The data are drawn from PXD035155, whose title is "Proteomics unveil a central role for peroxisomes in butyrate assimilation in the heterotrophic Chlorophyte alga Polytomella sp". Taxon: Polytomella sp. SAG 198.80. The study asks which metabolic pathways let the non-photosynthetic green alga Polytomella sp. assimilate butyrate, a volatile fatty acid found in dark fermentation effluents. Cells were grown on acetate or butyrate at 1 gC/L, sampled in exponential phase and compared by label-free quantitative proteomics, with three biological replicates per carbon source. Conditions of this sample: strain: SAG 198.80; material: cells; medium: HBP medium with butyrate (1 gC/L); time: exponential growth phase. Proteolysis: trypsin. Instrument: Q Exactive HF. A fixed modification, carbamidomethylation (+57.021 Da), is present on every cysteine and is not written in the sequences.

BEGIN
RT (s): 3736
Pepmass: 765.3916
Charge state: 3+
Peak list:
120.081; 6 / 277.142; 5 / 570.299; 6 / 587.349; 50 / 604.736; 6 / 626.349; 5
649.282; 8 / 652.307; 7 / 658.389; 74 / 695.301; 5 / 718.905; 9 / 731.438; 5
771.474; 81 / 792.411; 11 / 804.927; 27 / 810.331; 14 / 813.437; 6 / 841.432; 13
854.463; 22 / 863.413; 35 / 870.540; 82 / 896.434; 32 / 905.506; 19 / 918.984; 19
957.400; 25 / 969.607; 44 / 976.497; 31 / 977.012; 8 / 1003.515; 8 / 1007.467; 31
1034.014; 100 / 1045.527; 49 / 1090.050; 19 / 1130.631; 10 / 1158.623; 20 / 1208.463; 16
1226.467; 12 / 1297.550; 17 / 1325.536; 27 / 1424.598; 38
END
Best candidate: VQDDEVGDGTTSVVVLAGELLR + a sodium ion in place of a proton (+21.982 Da) (site open) (90%)
Protein: CCT-beta (PPAR00522_LOCUS9450, A0A7S0UYV1); Neutral mass: 2293.153 Da
Explained peaks: 587.349 -> y5, 658.389 -> y6, 771.474 -> y7, 804.927 -> y16(2+), 854.463 -> y17(2+), 870.540 -> y8, 918.984 -> y18(2+), 969.607 -> y9, 976.497 -> y19(2+), 1034.014 -> y20(2+), 1208.463 -> b12-18, 1226.467 -> b12, 1297.550 -> a13, 1325.536 -> b13, 1424.598 -> b14